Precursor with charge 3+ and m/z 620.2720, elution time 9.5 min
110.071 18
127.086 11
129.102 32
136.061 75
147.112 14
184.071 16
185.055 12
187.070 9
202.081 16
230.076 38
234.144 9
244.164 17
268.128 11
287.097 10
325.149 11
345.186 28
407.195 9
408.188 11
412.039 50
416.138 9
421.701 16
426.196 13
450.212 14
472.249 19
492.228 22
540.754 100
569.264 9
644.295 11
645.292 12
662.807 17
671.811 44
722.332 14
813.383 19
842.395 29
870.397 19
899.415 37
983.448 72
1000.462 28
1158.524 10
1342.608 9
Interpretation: NDGETPSSATGPTGDHTSK (99%)
Modified residues: none
Elemental formula: C73H115N23O34
Monoisotopic mass: 1857.7977 Da
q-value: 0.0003
Source protein: Metalloendopeptidase (LOC116287250, A0A6P8HAS9)
Labelled peaks: 671.811 y14++, 230.076 b2, 899.415 y9, 129.102 y1-H2O, 842.395 y8, 1000.462 y10, 472.249 y4, 110.071 Imm-H, 662.807 y14-H2O++, 202.081 a2, 421.701 y8++, 450.212 y9++, 147.112 y1, 722.332 y15++, 644.295 y6, 287.097 b3, 1158.524 y12, 234.144 y2, 1342.608 y14, 569.264 y5-H2O, 416.138 b4, 187.070 internal GE

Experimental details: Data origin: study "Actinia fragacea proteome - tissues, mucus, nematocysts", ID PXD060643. The sample was sourced from Actinia fragacea. Cleaved with trypsin. The data come from Q Exactive HF.